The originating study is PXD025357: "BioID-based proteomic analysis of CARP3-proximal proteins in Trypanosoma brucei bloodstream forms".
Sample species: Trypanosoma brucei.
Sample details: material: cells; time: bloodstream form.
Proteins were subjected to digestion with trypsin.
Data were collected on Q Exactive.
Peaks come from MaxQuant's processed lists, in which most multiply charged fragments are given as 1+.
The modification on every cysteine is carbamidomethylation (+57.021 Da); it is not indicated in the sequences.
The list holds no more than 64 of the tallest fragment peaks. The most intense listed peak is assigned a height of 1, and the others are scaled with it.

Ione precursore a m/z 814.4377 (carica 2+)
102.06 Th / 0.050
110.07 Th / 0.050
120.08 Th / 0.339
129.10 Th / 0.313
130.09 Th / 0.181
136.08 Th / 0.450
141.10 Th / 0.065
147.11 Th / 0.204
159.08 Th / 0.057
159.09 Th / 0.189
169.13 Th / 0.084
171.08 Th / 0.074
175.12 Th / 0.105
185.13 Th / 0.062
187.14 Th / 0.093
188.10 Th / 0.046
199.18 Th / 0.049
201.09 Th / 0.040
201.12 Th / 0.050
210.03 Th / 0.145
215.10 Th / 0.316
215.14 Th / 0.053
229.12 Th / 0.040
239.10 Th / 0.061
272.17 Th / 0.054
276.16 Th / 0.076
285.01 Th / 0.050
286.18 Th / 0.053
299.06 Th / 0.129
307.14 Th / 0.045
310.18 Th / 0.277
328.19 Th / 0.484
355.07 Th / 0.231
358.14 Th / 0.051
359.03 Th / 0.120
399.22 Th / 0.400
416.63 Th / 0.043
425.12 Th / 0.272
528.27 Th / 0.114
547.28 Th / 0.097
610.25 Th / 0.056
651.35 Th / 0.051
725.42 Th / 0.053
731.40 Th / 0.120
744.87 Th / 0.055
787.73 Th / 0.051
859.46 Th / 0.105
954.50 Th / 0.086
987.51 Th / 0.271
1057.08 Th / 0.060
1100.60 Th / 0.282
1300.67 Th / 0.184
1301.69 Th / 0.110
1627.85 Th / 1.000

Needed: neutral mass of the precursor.
Evaluating 2 × (m/z − 1.00728) gives 1626.861 Da.

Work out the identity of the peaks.
147.11 → y1
276.16 → y2
547.28 → y4
731.40 → y6
859.46 → y7
987.51 → y8
1100.60 → y9
1300.67 → y11
215.10 → b2
328.19 → b3
399.22 → b4
528.27 → b5
129.10 → y1-H2O
130.09 → y1-NH3
310.18 → b3-H2O
102.06 → immonium E

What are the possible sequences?
(ac)-ATIAELQQAIRDEK
Confidence in the match: 99%
Other possibilities: none

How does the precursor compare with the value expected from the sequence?
The expected m/z is 814.4361, making the error +1.9 ppm.

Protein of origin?
Uncharacterized protein (Tb10.61.3130, Q388M0), residues 2 to 15.